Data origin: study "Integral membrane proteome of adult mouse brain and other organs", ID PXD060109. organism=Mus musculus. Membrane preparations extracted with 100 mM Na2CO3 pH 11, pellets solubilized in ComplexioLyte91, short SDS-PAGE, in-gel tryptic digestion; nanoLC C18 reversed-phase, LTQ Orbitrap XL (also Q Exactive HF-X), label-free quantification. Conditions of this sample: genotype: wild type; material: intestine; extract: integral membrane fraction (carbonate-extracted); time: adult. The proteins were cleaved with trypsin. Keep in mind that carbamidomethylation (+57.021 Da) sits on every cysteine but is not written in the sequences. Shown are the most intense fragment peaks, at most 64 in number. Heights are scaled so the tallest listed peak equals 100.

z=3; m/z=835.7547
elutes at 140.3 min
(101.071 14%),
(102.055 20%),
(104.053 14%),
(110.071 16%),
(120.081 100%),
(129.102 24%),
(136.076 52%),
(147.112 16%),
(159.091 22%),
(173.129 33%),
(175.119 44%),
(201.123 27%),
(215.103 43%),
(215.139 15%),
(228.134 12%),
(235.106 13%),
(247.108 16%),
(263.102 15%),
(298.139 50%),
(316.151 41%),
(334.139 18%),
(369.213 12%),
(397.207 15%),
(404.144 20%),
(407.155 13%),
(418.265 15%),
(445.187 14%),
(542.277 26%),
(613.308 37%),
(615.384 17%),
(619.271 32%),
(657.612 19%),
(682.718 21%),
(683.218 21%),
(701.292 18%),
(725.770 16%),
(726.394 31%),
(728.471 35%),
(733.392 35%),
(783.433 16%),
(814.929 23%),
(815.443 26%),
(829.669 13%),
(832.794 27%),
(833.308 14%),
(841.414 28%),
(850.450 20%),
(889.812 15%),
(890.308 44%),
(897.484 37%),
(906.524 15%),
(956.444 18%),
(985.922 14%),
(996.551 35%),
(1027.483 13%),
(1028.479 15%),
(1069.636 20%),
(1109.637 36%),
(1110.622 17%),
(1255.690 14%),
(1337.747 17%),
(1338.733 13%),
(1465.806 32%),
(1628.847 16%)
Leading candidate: VDTVEDFAYGADILVNHLDGTLK
Estimated confidence: confident
Mods: none
Precursor error: -0.5 ppm
Matched intensity: 49%
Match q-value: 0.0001
Protein: Lecithin retinol acyltransferase (Lrat, Q9JI60)
Protein's organism: Mus musculus
Order not fixed by the main ion series: V1-D2, V4-F7, G10-A11, D12-I13, H17-D19, G20-L22
Matched peaks: immonium E 102.055 | immonium H 110.071 | immonium F 120.081 | y1-18 129.102 | immonium Y 136.076 | y1 147.112 | y4-17^2 201.123 | b2 215.103 | internal TL 215.139 | internal AY 235.106 | internal DF 263.102 | b3-18 298.139 | b3 316.151 | internal DFA 334.139 | b4-18 397.207 | internal YGAD 407.155 | y4 418.265 | y14^2 733.392 | y7 783.433 | y15^2 814.929 | y16^2 850.450 | y8 897.484 | y9 996.551 | y10 1109.637 | y12 1337.747 | y14 1465.806 | y15 1628.847